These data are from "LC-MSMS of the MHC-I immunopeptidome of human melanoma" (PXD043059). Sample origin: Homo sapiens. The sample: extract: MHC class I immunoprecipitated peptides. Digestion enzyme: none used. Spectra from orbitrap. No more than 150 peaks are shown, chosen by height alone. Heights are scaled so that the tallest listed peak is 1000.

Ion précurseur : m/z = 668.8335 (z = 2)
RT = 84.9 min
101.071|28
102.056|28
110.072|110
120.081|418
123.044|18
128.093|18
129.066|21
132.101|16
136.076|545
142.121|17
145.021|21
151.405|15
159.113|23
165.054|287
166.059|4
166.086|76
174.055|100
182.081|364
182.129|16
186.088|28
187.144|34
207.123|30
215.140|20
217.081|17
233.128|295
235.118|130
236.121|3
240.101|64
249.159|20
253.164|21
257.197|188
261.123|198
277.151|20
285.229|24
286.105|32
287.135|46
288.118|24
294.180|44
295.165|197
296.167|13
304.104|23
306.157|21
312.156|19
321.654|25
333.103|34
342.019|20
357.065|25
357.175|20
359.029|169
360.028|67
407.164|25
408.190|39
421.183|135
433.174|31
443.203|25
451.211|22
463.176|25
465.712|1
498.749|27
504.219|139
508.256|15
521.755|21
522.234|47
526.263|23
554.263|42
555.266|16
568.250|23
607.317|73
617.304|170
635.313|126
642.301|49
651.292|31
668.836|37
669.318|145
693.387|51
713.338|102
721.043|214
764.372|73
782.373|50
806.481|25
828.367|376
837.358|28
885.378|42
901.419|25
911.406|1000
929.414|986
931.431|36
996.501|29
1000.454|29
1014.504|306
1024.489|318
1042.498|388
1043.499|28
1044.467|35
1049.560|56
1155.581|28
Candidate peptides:
#1 PYFPHADTIIY [very high, 99%]
Modifications: none
Monoisotopic mass: 1335.6499 Da
Backbone bonds with an ion: 8 of 10
From protein: Transmembrane protein 135 (TMEM135, Q86UB9)
Organism: Homo sapiens
Residues whose order the peaks leave open: P1-Y2, P4-H5
Peak annotations: imm(H) 110.07, imm(F) 120.08, imm(Y) 136.08, y(1) 182.08, internal TI-CO 187.14, internal PH-CO 207.12, internal TI 215.14, internal DT 217.08, a(2) 233.13, internal PH 235.12, internal PH isotope 236.12, b(2) 261.12, internal ADT 288.12, y(2) 295.17, y(2) isotope 296.17, internal PHA 306.16, b(5)^2+ 321.65, b(6)^2+ 357.18, b(3) 408.19, internal PHAD 421.18, b(9)^2+ 521.76, internal PHADT 522.23, internal PHADTI 635.31, b(5) 642.30, precursor^2+ 668.84, b(6) 713.34, b(7) 828.37, a(8) 901.42, b(8)-H2O 911.41, b(8) 929.41, a(9) 1014.50, b(9)-H2O 1024.49, b(9) 1042.50, b(9) isotope 1043.50, b(10) 1155.58